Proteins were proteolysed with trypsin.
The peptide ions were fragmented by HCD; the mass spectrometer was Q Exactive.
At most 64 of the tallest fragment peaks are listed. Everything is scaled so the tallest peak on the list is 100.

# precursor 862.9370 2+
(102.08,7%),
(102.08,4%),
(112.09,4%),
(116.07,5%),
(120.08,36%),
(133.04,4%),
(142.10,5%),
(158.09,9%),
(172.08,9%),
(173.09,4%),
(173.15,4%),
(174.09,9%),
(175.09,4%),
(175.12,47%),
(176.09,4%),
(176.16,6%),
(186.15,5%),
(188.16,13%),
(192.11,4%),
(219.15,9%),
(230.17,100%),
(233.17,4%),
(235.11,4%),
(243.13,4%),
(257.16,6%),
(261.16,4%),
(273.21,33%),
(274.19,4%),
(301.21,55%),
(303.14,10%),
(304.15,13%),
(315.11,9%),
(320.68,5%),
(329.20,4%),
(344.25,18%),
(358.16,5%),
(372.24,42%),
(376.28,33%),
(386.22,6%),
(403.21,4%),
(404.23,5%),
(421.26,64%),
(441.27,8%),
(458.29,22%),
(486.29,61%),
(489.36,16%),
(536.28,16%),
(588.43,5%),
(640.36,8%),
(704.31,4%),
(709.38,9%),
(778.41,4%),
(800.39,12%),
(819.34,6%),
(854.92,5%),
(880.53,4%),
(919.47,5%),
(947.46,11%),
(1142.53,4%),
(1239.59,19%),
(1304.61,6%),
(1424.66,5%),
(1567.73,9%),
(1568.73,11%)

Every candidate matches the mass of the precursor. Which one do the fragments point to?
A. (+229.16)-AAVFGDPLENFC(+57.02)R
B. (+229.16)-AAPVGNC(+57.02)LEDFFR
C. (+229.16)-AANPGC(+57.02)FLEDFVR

C, which is (+229.16)-AANPGC(+57.02)FLEDFVR. A count of matched b and y ions gives 4 for A, 4 for B and 15 for C.

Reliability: almost certain, 99%
Peak identities: {"imm. R-NH3": 112.09, "imm. F": 120.08, "imm. C(cam)": 133.04, "y1-NH3": 158.09, "y1": 175.12, "intact tag": 230.17, "int(FL-CO)": 233.17, "int(LE)": 243.13, "y2-NH3": 257.16, "int(FL)": 261.16, "a1": 273.21, "y2": 274.19, "b1": 301.21, "int(PGC(+57.02))": 315.11, "a2": 344.25, "int(LED)": 358.16, "b2": 372.24, "y3-NH3": 404.23, "y3": 421.26, "a3": 458.29, "b3": 486.29, "y4": 536.28, "b5": 640.36, "int(PGC(+57.02)FLE)": 704.31, "y6": 778.41, "b6": 800.39, "a7": 919.47, "b7": 947.46, "y9": 1142.53, "y10": 1239.59, "b10": 1304.61, "y12": 1424.66}